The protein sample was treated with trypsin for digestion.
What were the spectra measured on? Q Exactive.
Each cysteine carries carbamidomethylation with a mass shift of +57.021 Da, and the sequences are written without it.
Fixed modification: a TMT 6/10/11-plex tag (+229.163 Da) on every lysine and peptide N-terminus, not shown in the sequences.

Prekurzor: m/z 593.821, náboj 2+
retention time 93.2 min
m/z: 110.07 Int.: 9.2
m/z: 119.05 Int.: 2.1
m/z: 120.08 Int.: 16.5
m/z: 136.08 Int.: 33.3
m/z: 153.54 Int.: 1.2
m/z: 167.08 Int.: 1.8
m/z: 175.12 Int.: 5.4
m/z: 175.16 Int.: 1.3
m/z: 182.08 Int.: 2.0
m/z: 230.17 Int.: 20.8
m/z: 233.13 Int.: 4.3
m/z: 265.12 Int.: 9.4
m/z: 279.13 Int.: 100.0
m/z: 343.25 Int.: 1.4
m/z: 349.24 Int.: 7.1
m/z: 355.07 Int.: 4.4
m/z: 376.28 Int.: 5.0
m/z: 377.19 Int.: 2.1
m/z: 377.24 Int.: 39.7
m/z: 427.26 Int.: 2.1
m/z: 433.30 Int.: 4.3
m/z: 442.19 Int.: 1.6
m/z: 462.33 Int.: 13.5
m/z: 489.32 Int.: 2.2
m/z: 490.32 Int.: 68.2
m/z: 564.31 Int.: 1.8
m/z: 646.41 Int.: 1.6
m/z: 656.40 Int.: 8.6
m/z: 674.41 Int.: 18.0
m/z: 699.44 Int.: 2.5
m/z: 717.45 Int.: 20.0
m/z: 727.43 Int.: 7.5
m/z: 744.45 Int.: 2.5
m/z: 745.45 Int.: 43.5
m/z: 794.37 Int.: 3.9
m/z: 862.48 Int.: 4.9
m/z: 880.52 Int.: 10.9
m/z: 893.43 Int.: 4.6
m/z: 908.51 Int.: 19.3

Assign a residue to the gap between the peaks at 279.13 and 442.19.
Measured gap 163.06 versus residue mass 163.06: a match to tyrosine (Y).

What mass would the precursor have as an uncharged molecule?
1185.627 Da, calculated as (m/z − 1.00728) × 2.

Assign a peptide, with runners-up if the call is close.
FIPSAYPY
Chance of being right: 99%

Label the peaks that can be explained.
120.08 [immonium F] | 136.08 [immonium Y] | 182.08 [y1] | 230.17 [cleaved tag] | 279.13 [y2] | 349.24 [a1] | 377.24 [b1] | 442.19 [y3] | 462.33 [a2] | 490.32 [b2] | 646.41 [a4] | 656.40 [b4-H2O] | 674.41 [b4] | 717.45 [a5] | 727.43 [b5-H2O] | 745.45 [b5] | 880.52 [a6] | 908.51 [b6]

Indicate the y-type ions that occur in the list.
y1, y2 and y3.

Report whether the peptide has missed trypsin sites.
No.

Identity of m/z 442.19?
Peak m/z 442.19 -> y3: the last 3 residues (YPY), charge 1+.

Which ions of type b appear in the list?
b1, b2, b4, b5 and b6.